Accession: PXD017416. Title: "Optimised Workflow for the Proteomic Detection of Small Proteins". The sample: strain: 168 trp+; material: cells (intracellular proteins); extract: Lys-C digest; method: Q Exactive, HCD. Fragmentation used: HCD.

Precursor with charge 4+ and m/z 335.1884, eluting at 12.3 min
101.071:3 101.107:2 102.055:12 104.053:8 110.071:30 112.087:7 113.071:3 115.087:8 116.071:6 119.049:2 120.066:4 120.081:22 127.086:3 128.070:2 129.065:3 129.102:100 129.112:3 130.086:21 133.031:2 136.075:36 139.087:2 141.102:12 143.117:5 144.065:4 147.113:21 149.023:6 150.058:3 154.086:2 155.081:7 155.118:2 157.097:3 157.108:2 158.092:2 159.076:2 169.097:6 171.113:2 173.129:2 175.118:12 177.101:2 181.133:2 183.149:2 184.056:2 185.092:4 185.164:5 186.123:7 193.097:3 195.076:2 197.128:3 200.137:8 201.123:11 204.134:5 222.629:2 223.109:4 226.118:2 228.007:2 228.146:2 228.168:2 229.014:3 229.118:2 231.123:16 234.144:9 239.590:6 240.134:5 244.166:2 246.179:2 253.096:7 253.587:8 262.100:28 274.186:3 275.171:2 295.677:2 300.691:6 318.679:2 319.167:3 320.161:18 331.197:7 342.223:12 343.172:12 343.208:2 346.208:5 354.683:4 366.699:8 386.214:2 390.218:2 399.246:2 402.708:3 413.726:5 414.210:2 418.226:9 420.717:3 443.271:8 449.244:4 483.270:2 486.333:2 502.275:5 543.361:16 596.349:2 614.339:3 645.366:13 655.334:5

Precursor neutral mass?
Evaluating 4 × (m/z − 1.00728) gives 1336.724 Da.

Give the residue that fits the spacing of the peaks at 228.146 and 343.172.
Observed difference: 115.026. Matching residue: aspartate (D). Residue mass: 115.027.

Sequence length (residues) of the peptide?
Peptide length = 13 residues.

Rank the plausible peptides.
RADAAKHLEAGAK
Confidence: fairly high
Lower-ranked matches: none

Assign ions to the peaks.
101.107 Imm-K | 102.055 Imm-E | 110.071 Imm-H | 112.087 Imm-R-NH3 | 129.102 y1-H2O | 129.112 a1 | 130.086 y1-NH3 | 147.113 y1 | 200.137 y2-H2O | 201.123 y2-NH3 | 228.146 b2 | 275.171 y3 | 343.172 b3 | 346.208 y4 | 354.683 y7-NH3(2+) | 366.699 b7-H2O(2+) | 386.214 a4 | 414.210 b4

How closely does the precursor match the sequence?
The calculated m/z comes out at 335.1876, for an error of +2.5 ppm.

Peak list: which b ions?
b2, b3 and b4.

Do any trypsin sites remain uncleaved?
2 (after R1 and K6).

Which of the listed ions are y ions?
y1, y3 and y4.